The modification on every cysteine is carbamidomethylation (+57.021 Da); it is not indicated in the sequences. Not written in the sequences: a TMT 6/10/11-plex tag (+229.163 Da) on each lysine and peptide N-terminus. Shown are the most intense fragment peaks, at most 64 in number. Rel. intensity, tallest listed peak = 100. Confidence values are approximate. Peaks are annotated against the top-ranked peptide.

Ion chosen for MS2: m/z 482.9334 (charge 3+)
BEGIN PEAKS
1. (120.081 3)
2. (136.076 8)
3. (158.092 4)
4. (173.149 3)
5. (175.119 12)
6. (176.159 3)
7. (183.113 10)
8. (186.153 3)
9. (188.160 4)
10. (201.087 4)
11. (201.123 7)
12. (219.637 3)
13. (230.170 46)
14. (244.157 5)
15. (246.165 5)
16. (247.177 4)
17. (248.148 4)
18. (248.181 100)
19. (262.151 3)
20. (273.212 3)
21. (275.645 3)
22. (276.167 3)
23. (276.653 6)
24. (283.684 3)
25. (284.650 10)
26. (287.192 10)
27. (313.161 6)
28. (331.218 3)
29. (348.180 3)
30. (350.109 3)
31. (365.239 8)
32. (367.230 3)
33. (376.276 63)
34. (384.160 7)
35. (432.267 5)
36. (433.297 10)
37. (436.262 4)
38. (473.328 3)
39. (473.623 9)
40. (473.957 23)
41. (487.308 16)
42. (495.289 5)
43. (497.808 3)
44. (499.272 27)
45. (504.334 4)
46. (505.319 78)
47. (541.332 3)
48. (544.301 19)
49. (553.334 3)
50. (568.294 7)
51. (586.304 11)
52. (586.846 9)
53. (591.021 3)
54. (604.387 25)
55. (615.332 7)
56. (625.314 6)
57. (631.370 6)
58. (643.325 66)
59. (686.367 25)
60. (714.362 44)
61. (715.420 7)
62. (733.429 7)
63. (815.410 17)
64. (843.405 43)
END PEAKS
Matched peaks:
- y1 +K, 376.276
- y2 +E, 505.319
- y3 +V, 604.387
- y4 +E, 733.429
- b1 +G, 287.192
- b3 +PD, 499.272
- b4 +S, 586.304
- b5 +G, 643.325
- b6 +A, 714.362
- b7 +E, 843.405
- y2-H2O, 487.308
- y2-H2O^2, 244.157
- y4-H2O, 715.420
- b4-H2O, 568.294
- b5-H2O, 625.314
- a5, 615.332
- a6, 686.367
- a7, 815.410
- internal AE, 201.087
- whole tag, 230.170
Candidates:
#1 GPDSGAEVEK (almost certain)
PTMs: only the fixed ones | Molecular formula: C56[13C]8H105N13[15N]2O22 | Monoisotopic mass: 1445.7768 Da | Share of listed intensity explained: 60% | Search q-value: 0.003

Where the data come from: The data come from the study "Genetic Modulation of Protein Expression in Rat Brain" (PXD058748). The sample was obtained from Rattus norvegicus. The sample: material: whole brain. Peptides were produced with trypsin as the protease. The measurements used Orbitrap Fusion as the mass spectrometer and HCD for fragmentation.